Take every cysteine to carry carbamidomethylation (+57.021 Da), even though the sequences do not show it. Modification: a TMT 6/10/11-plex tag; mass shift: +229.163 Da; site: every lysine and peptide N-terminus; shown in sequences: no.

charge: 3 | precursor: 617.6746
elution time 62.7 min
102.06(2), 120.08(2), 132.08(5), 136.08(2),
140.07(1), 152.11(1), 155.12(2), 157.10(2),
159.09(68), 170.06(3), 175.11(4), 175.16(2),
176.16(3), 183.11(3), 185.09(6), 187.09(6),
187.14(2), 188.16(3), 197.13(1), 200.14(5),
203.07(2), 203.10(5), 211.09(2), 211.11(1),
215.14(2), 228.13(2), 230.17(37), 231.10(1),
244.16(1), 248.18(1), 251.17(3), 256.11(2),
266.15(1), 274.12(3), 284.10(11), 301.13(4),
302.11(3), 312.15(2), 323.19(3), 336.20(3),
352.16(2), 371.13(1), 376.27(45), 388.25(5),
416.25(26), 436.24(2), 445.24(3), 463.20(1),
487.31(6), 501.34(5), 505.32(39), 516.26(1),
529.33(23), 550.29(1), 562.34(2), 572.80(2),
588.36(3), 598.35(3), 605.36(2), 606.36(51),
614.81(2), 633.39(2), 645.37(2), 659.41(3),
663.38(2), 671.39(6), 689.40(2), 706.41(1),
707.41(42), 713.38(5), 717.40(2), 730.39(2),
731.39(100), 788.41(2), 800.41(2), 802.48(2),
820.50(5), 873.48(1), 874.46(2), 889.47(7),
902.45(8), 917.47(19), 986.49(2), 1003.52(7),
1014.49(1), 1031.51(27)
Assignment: WISDWNLTTEK (99%)
Molecular formula: C80[13C]8H133N17[15N]2O24
Calculated monoisotopic mass: 1849.9980 Da
Precursor error: +2.1 ppm
Intensity explained: 82%
Backbone bonds with an ion: 9 of 10
Protein: Eukaryotic translation initiation factor 3 subunit M (EIF3M, Q7L2H7)
Position in protein: 150-160
Neutral mass: 1850.002 Da
Ions assigned: 102.06 immonium E, 159.09 immonium W, 175.11 int. TT-CO, 185.09 int. TT-H2O, 187.14 int. LT-CO, 197.13 int. LT-H2O, 200.14 int. NL-CO, 203.07 int. SD, 203.10 int. TT, 215.14 int. LT, 228.13 int. NL, 230.17 intact tag, 231.10 int. TE, 244.16 y2-H2O++, 274.12 int. DW-CO, 301.13 int. WN, 302.11 int. DW, 376.27 y1+, 388.25 a1+, 416.25 b1+, 487.31 y2-H2O+, 501.34 a2+, 505.32 y2+, 529.33 b2+, 588.36 y3-H2O+, 598.35 b3-H2O+, 606.36 y3+, 689.40 y4-H2O+, 707.41 y4+, 713.38 b4-H2O+, 731.39 b4+, 802.48 y5-H2O+, 820.50 y5+, 889.47 a5+, 917.47 b5+, 1003.52 a6+, 1014.49 b6-NH3+, 1031.51 b6+

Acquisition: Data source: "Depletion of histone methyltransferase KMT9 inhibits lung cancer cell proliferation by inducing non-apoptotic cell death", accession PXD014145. The origin of the sample is Homo sapiens. Conditions of this sample: strain: A549; material: cells; time: 3 days after transfection; medium: DMEM with 10% fetal calf serum; mixed conditions: siControl and siKMT9alpha knock-down, 4 replicates each. The proteins underwent trypsin digestion. Tandem mass spectra were obtained on Q Exactive by means of HCD fragmentation.